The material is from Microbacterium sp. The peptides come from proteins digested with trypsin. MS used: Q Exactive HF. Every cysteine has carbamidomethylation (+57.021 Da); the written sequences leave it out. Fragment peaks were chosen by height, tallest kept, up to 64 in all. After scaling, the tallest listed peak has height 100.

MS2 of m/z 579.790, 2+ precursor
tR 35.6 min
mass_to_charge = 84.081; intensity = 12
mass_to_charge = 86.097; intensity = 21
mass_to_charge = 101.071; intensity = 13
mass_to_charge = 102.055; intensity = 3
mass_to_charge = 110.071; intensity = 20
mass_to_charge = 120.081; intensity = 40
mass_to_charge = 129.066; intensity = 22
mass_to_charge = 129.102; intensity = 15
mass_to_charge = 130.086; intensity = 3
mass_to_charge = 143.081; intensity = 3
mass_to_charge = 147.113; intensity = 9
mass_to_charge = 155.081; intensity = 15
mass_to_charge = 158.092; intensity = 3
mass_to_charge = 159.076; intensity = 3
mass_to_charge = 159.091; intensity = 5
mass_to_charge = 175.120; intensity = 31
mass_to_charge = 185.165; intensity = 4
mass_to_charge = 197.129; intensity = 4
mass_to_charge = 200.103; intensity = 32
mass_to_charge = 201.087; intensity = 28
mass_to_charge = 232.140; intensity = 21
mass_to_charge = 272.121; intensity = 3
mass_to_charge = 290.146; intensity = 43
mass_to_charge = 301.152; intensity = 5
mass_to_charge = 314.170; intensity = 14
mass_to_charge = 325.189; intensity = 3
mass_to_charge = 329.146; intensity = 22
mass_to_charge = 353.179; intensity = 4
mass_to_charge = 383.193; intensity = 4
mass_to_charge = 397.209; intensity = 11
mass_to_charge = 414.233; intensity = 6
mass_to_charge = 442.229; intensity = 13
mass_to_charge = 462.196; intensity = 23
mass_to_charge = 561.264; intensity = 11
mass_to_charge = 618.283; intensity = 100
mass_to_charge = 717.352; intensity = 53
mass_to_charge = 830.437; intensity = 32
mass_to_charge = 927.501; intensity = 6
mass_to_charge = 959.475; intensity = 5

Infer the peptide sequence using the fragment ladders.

Given a precursor m/z of 579.790 and a charge of 2+, the neutral mass equals 1157.565 Da.

We read the y series from the C-terminus, starting from water plus a proton (19.018):
y1 175.120: +156.102 = R
y2 290.146: +115.026 = D
y4 462.196: +172.050 = a gap (could be D + G, in either order)
y5 561.264: +99.068 = V
y6 618.283: +57.019 = G
y7 717.352: +99.069 = V
y8 830.437: +113.085 = L/I
y9 959.475: +129.038 = E
Remaining mass between the last y ion and MH+: 199.10 = a gap (could be A + Q, in either order)

The b ladder begins at 1.007 (a proton) and is read from the N-terminus:
b 129.066: +128.059 = a gap (could be Q, or A + G, in either order)
b 200.103: +71.037 = A
b 329.146: +129.043 = E
b 442.229: +113.083 = L/I

Partial sequence: [128.059]AELVGV[172.050]DR. Any L could be I.

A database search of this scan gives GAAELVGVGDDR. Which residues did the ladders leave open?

GA accounts for the 128.059 gap (calc. 128.059).
GD accounts for the 172.050 gap (calc. 172.048).
Its calculated mass is 1157.568 Da, and the precursor gives 1157.565.

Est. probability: 99%
Explained peaks: y1 +R 175.12, y2 +D 290.15, y4 +GD 462.20, y5 +V 561.26, y6 +G 618.28, y7 +V 717.35, y8 +L 830.44, y9 +E 959.48, b2 +GA 129.07, b3 +A 200.10, b4 +E 329.15, b5 +L 442.23, y1-NH3 158.09, a2 101.07, a4 301.15, a5 414.23, int(AA) 143.08, int(AE) 201.09, int(AEL) 314.17, L/I immonium 86.10, E immonium 102.06